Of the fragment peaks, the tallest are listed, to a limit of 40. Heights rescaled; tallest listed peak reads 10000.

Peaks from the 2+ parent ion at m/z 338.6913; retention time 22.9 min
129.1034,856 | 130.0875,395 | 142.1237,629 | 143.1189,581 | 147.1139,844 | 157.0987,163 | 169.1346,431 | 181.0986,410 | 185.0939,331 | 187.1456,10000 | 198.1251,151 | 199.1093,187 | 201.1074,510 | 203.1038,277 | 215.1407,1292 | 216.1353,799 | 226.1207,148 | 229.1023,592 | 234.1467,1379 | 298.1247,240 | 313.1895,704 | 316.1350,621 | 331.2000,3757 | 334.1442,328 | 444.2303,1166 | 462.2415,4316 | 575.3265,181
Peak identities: 147.1139 is y1 | 234.1467 is y2 | 331.2000 is y3 | 462.2415 is y4 | 575.3265 is y5 | 215.1407 is b2 | 129.1034 is y1-H2O | 130.0875 is y1-NH3 | 216.1353 is y2-H2O | 313.1895 is y3-H2O | 444.2303 is y4-H2O | 187.1456 is a2 | 157.0987 is internal PS-CO | 185.0939 is internal PS | 201.1074 is internal MP-CO | 229.1023 is internal MP | 298.1247 is internal MPS-H2O | 316.1350 is internal MPS
Likeliest peptide: TIMPSK, probability 0.99
Modified residues: none
Chemical formula: C29H53N7O9S
Monoisotopic mass: 675.3625 Da
Error: +8.1 ppm
Protein's organism: Homo sapiens
Residues whose order the peaks leave open: none

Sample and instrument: This sample is of Homo sapiens origin. Fragment ions were generated by HCD.